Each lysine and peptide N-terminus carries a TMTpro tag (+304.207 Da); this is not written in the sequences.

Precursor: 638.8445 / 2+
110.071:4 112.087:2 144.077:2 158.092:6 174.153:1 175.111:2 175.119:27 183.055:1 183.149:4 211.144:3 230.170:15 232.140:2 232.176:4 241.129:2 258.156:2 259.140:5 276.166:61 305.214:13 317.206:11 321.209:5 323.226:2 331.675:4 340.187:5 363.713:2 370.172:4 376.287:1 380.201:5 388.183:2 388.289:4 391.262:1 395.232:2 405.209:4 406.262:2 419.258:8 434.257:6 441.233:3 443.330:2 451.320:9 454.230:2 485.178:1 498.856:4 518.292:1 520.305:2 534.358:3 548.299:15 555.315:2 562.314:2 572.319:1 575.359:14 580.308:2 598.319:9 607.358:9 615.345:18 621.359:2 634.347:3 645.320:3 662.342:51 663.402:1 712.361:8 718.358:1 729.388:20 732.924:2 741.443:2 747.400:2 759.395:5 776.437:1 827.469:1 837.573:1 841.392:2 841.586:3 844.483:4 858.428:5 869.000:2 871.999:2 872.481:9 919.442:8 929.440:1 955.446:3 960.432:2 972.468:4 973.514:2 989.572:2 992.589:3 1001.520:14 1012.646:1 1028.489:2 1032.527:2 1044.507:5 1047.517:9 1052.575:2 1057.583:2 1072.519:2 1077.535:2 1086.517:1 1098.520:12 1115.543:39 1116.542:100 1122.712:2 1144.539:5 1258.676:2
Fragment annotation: [(112.087, "R-NH3 immonium"), (158.092, "y1-NH3"), (175.119, "y1"), (183.149, "internal-PL-CO"), (211.144, "internal-PL"), (258.156, "y2-H2O"), (259.140, "y2-NH3"), (276.166, "y2"), (305.214, "cleaved tag"), (340.187, "internal-PLE"), (388.183, "y3-NH3"), (391.262, "a1"), (405.209, "y3"), (419.258, "b1"), (441.233, "internal-PLET"), (454.230, "internal-ENPL"), (518.292, "y4"), (520.305, "a2"), (548.299, "b2"), (598.319, "y5-NH3"), (615.345, "y5"), (634.347, "a3"), (645.320, "b3-NH3"), (662.342, "b3"), (712.361, "y6-NH3"), (729.388, "y6"), (759.395, "b4"), (844.483, "a5"), (858.428, "y7"), (872.481, "b5"), (1001.520, "b6")]
Shortlist:
1) NENPLETR (prob. 99%)
PTMs: only the fixed ones; Error: +0.1 ppm; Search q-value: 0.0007; From protein: Sodium/potassium-transporting ATPase subunit alpha-1 (Atp1a1, Q8VDN2); Protein positions: 233-240

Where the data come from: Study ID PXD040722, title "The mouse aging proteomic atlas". Species: Mus musculus. Conditions of this sample: strain: C57BL/6J; genotype: wild type; mixed in run: ages 6, 15, 24 and 30 months. The peptides come from proteins digested with trypsin. Measurements were performed with Orbitrap Fusion Lumos as the instrument.